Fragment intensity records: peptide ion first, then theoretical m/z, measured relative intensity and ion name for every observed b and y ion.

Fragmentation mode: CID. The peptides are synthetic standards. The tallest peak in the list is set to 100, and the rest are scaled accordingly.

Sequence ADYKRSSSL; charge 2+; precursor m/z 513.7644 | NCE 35
339.201; 2 (y6++) / 393.198; 1 (y4+) / 404.701; 3 (b7++) / 420.732; 100 (y7++) /
448.217; 6 (b8++) / 478.230; 8 (b4+) / 549.299; 7 (y5+) / 634.331; 1 (b5+) /
677.394; 4 (y6+) / 840.457; 1 (y7+)

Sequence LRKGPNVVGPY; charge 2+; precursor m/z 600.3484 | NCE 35
270.192; 4 (b2+) / 279.134; 43 (y2+) / 336.155; 34 (y3+) / 383.240; 3 (b7++) /
398.287; 8 (b3+) / 432.774; 12 (b8++) / 435.224; 8 (y4+) / 455.309; 4 (b4+) /
461.285; 5 (b9++) / 465.756; 1 (y9++) / 509.811; 10 (b10++) / 534.292; 10 (y5+) /
543.806; 6 (y10++) / 552.362; 3 (b5+) / 648.335; 1 (y6+) / 666.405; 7 (b6+) /
745.388; 3 (y7+) / 765.473; 36 (b7+) / 802.409; 5 (y8+) / 864.541; 100 (b8+) /
921.563; 54 (b9+) / 930.504; 9 (y9+)

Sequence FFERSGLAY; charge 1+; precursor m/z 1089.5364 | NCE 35
424.187; 5 (b3+) / 510.256; 1 (y5+) / 580.288; 40 (b4+) / 666.357; 100 (y6+) /
667.320; 14 (b5+) / 724.341; 8 (b6+) / 795.400; 13 (y7+) / 837.425; 25 (b7+) /
908.462; 78 (b8+) / 942.468; 8 (y8+)

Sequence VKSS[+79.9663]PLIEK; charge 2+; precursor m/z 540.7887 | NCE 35
228.171; 3 (b2+) / 276.155; 2 (y2+) / 383.691; 2 (y6++) / 389.239; 2 (y3+) /
427.207; 2 (y7++) / 467.736; 2 (b8++) / 482.201; 15 (b4+) / 491.254; 100 (y8++) /
502.324; 3 (y4+) / 599.376; 5 (y5+) / 766.375; 1 (y6+) / 805.422; 2 (b7+) /
853.407; 7 (y7+) / 934.465; 2 (b8+)

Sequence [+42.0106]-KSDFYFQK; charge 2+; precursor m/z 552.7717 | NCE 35
171.113; 8 (b1+) / 258.145; 5 (b2+) / 275.171; 2 (y2+) / 373.172; 12 (b3+) /
415.690; 1 (b6++) / 422.240; 9 (y3+) / 424.203; 2 (y6++) / 467.719; 3 (y7++) /
479.719; 3 (b7++) / 520.240; 100 (b4+) / 585.303; 11 (y4+) / 683.304; 5 (b5+) /
732.372; 24 (y5+) / 830.372; 5 (b6+) / 847.398; 19 (y6+) / 934.430; 55 (y7+) /
958.430; 9 (b7+)

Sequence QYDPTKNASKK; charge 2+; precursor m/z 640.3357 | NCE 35
275.208; 11 (y2+) / 388.735; 44 (y7++) / 407.156; 33 (b3+) / 437.261; 100 (y8++) /
547.320; 89 (y5+) / 567.283; 44 (b10++) / 576.306; 33 (y10++) / 873.515; 100 (y8+) /
988.542; 22 (y9+)